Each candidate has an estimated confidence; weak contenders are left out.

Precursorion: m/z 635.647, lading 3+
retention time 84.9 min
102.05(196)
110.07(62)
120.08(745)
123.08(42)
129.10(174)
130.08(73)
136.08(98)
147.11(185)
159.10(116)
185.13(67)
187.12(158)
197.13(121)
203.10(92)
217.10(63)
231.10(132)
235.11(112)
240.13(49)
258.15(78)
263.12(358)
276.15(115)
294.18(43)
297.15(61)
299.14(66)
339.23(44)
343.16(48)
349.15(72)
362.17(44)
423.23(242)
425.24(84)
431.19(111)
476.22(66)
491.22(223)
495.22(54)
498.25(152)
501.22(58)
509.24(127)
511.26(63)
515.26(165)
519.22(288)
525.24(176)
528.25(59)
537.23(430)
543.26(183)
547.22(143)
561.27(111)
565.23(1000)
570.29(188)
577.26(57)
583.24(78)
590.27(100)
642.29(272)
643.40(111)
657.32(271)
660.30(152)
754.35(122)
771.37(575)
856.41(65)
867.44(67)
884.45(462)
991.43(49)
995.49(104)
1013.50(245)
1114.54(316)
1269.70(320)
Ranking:
- FDVNTTLTELNSFFEK: 99%
Modified residues: none
Elemental formula: C87H129N19O29
Calculated mass: 1903.9204 Da
Intensity explained: 47%
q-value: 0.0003
Annotated peaks: 147.11 is y1, 276.15 is y2, 423.23 is y3, 570.29 is y4, 657.32 is y5, 771.37 is y6, 884.45 is y7, 1013.50 is y8, 1114.54 is y9, 515.26 is y13^3+, 362.17 is b3, 476.22 is b4, 577.26 is b5, 130.08 is y1-NH3, 258.15 is y2-H2O, 754.35 is y6-NH3, 867.44 is y7-NH3, 995.49 is y8-H2O, 498.25 is y8-H2O^2+, 660.30 is b6-H2O, 235.11 is a2, 203.10 is TT internal, 231.10 is TE internal, 349.15 is NSF internal, 102.05 is imm(E), 120.08 is imm(F)

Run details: Cleavage enzyme: trypsin.